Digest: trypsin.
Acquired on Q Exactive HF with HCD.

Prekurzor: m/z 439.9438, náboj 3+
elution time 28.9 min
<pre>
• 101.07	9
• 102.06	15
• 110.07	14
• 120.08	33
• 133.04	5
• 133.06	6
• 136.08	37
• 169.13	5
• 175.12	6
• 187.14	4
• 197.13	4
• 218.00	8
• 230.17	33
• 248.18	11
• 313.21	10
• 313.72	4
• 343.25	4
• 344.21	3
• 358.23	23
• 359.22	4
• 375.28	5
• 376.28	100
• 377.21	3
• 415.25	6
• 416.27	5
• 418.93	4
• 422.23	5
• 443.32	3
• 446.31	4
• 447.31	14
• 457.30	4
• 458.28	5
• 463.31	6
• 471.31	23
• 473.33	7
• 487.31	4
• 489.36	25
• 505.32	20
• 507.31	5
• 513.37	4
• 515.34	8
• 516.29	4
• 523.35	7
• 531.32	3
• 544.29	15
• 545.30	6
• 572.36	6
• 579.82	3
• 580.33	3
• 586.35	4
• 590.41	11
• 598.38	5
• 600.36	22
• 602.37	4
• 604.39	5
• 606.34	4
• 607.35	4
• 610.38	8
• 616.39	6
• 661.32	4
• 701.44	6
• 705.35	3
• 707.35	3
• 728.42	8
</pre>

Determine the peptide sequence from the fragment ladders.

A precursor at m/z 439.9438 with charge 3+ means a neutral mass of 1316.810 Da.

Take water plus a proton (19.018) as the start and read the y series from the C-terminus:
y1 376.28: +357.26 = K(+229.16)
y2 489.36: +113.08 = L/I
y3 590.41: +101.05 = T
Going from the last y ion to the whole peptide (MH+): 727.41 = residues not identified by this step

Take a proton (1.007) as the start and read the b series from the N-terminus:
b1 358.23: +357.22 = Q with the terminal +229.16
b2 471.31: +113.08 = L/I
b3 600.36: +129.05 = E
b4 728.42: +128.06 = Q
MH+ - H2O - last b ion: 571.39 = residues not identified by this step

The spectrum matches (tmt)-QLEQTLK(tmt), whose calculated mass is 1316.807 Da. Note that the steps do not separate L from I.

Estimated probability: 99%
Annotation: y1 (376.28), cleaved tag (230.17), y2 (489.36), b2 (471.31), b1 (358.23), b3 (600.36), immonium E (102.06), y3 (590.41), immonium Q (101.07), b4 (728.42), a3 (572.36), y4-NH3 (701.44), a2 (443.32)